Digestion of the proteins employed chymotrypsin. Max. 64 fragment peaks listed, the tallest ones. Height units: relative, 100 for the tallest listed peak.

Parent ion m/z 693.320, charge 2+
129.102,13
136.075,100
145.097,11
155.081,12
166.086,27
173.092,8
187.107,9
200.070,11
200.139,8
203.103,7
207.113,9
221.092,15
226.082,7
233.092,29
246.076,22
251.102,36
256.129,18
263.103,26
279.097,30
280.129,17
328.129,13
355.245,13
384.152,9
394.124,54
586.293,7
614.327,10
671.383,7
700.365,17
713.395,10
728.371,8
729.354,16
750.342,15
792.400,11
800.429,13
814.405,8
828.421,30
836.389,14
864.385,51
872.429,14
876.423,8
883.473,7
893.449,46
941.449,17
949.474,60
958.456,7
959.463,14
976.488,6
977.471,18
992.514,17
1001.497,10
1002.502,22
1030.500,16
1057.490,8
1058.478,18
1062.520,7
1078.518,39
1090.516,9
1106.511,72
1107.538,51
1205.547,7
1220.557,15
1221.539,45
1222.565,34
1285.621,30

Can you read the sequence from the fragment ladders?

Neutral precursor mass: 1384.625 Da, from m/z 693.320 at charge 2+.

Stepping through the y ions from the C-terminus, beginning from water plus a proton (19.018):
y1 166.086: +147.068 = F
y2 280.129: +114.043 = N
y 792.400: +512.271 = residues left unassigned
y 893.449: +101.049 = T
y 992.514: +99.065 = V
y 1107.538: +115.024 = D
y 1222.565: +115.027 = D
Step from the final y ion to the whole peptide (MH+): 163.07 = Y

b ladder, read from the N-terminal end, beginning with a proton (1.007):
b2 279.097: +278.090 = maybe D + Y, or F + M, or M + M(+15.99); order not shown
b3 394.124: +115.027 = D
b 750.342: +356.218 = residues left unassigned
b 864.385: +114.043 = N
b 977.471: +113.086 = L/I
b 1106.511: +129.040 = E
b 1220.557: +114.046 = N
Whole peptide (MH+, less water) minus the last b ion: 147.07 = F

Across the two ladders, b 750.342 to the complement of y 792.400: 156.10 = R

Calculated mass 1384.626 Da; matched peptide YDDVTRNIENF. The ladders do not distinguish L from I.

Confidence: 0.99
Ion assignments: 136.075 immonium Y, 166.086 y1, 251.102 a2, 263.103 y2-NH3, 279.097 b2, 280.129 y2, 394.124 b3, 750.342 b6, 792.400 y6, 836.389 a7, 864.385 b7, 876.423 y7-NH3, 893.449 y7, 949.474 a8, 959.463 b8-H2O, 977.471 b8, 992.514 y8, 1078.518 a9, 1090.516 y9-NH3, 1106.511 b9, 1107.538 y9, 1205.547 y10-NH3, 1220.557 b10, 1222.565 y10